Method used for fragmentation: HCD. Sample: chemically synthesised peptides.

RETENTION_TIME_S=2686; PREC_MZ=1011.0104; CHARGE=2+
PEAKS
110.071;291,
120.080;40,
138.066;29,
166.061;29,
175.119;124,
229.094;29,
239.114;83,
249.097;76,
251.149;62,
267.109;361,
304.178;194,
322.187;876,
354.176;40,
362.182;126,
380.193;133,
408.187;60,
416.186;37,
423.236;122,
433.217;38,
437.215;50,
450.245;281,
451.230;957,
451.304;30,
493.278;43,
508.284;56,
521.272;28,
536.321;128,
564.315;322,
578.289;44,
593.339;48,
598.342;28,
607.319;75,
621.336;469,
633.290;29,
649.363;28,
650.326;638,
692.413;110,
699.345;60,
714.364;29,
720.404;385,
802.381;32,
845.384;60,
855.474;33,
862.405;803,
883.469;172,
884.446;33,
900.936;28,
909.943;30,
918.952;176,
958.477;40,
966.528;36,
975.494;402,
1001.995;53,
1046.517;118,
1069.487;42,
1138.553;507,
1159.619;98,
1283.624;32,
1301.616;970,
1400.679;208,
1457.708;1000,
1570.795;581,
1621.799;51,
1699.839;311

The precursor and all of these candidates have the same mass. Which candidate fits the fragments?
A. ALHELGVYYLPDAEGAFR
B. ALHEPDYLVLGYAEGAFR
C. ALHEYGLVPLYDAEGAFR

Answer A: ALHELGVYYLPDAEGAFR.

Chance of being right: 0.99
Annotation: 1457.708 (y13), 1301.616 (y11), 451.230 (b4), 322.187 (b3), 862.405 (y8), 650.326 (y6), 1570.795 (y14), 1138.553 (y10), 621.336 (b6), 975.494 (y9), 720.404 (b7), 267.109 (internal-HE), 564.315 (b5), 1699.839 (b16), 110.071 (immonium H), 450.245 (y4), 1400.679 (y12), 304.178 (b3-H2O), 918.952 (y16^2+), 883.469 (b8), 380.193 (internal-LHE), 536.321 (a5), 362.182 (internal-LHE-H2O), 175.119 (y1), 423.236 (a4), 692.413 (a7), 1159.619 (b10), 239.114 (internal-HE-CO), 249.097 (internal-HE-H2O), 251.149 (internal-LH), 845.384 (y8-NH3), 437.215 (internal-HELG), 593.339 (a6), 493.278 (internal-LHEL), 120.080 (immonium F), 433.217 (b4-H2O), 855.474 (a8), 909.943 (y16-H2O^2+)